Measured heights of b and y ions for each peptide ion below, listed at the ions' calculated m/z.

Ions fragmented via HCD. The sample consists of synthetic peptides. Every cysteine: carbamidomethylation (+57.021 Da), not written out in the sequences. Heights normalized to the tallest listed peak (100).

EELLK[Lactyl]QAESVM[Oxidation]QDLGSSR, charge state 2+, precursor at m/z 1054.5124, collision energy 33
175.119	38 (y1)
259.092	100 (b2)
372.177	64 (b3)
406.204	39 (y4)
519.289	60 (y5)
1295.590	22 (y12)

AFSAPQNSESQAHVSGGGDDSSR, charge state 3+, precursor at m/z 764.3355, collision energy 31
175.119	10 (y1)
219.113	46 (b2)
306.145	49 (b3)
349.183	26 (y3)
377.182	3 (b4)
464.210	13 (y4)
474.235	1 (b5)
537.234	15 (y11++)
579.237	1 (y5)
636.258	4 (y6)
680.298	11 (y14++)
693.280	6 (y7)
716.336	3 (b7)
727.837	2 (b14++)
744.819	5 (y15++)
750.301	16 (y8)
788.335	10 (y16++)
837.333	68 (y9)
845.357	40 (y17++)
909.386	16 (y18++)
936.402	25 (y10)
957.912	100 (y19++)
993.431	13 (y20++)
1036.947	13 (y21++)
1073.461	21 (y11)
1144.498	11 (y12)
1272.556	3 (y13)
1359.588	10 (y14)
1488.631	3 (y15)
1575.663	3 (y16)
1689.706	7 (y17)

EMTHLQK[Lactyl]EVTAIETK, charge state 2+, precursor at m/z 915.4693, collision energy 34
147.113	51 (y1)
248.160	100 (y2)
261.090	9 (b2)
377.203	37 (y3)
490.287	28 (y4)
499.197	44 (b4)
535.253	10 (b8++)
561.324	24 (y5)
612.281	31 (b5)
662.372	24 (y6)
734.904	22 (y12++)
740.340	21 (b6)
890.483	14 (y8)
940.456	17 (b7)
1069.498	37 (b8)
1090.599	21 (y9)
1168.567	20 (b9)
1218.658	24 (y10)
1331.742	19 (y11)
1340.651	16 (b11)
1453.736	9 (b12)
1582.778	7 (b13)

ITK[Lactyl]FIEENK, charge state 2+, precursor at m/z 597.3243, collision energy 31
147.113	28 (y1)
215.139	65 (b2)
261.156	48 (y2)
390.198	22 (y3)
390.200	22 (y6++)
415.255	9 (b3)
490.258	9 (y7++)
519.241	28 (y4)
540.782	5 (y8++)
562.324	5 (b4)
632.325	42 (y5)
675.408	4 (b5)
779.393	100 (y6)
979.509	47 (y7)
1080.557	16 (y8)

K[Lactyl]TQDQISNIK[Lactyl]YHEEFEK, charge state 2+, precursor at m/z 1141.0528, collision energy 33
302.171	32 (b2)
423.224	18 (y3)
430.230	27 (b3)
545.257	34 (b4)
552.266	12 (y4)
673.315	32 (b5)
681.309	23 (y5)
786.399	18 (b6)
818.368	74 (y6)
981.431	52 (y7)
1040.995	12 (y16++)
1181.547	58 (y8)
1294.631	18 (y9)
1408.674	27 (y10)
1495.706	100 (y11)
1608.790	30 (y12)

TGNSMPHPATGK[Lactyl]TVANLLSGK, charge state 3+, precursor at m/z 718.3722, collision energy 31
147.113	35 (y1)
159.076	83 (b2)
204.134	12 (y2)
273.119	19 (b3)
291.166	64 (y3)
360.151	35 (b4)
404.250	43 (y4)
451.769	1 (y9++)
491.192	9 (b5)
497.724	2 (b10++)
517.334	13 (y5)
551.827	10 (y10++)
588.245	5 (b6)
626.293	6 (b12++)
631.377	50 (y6)
676.817	9 (b13++)
702.414	100 (y7)
714.906	24 (y14++)
725.304	7 (b7)
783.436	9 (y15++)
801.483	41 (y8)
831.962	56 (y16++)
875.433	9 (b17++)
897.483	14 (y17++)
902.531	42 (y9)
940.999	18 (y18++)
994.441	2 (b10)
998.020	25 (y19++)
1026.531	23 (y20++)
1051.463	4 (b11)
1102.647	1 (y10)
1159.668	16 (y11)
1251.579	13 (b12)
1260.716	3 (y12)
1331.753	1 (y13)
1428.806	49 (y14)
1662.917	1 (y16)

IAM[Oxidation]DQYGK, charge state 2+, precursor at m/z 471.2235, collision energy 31
147.113	21 (y1)
185.128	56 (b2)
204.134	29 (y2)
332.164	5 (b3)
367.198	45 (y3)
379.163	14 (y6++)
414.681	27 (y7++)
495.256	27 (y4)
575.249	3 (b5)
610.283	40 (y5)
757.319	82 (y6)
795.334	7 (b7)
828.356	100 (y7)

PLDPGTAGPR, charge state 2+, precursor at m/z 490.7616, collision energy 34
175.119	3 (y1)
211.144	10 (b2)
272.172	1 (y2)
326.171	21 (b3)
328.180	4 (y7++)
329.193	2 (y3)
385.693	1 (y8++)
400.230	2 (y4)
423.224	1 (b4)
501.278	2 (y5)
558.299	4 (y6)
655.352	100 (y7)
770.379	19 (y8)
883.463	8 (y9)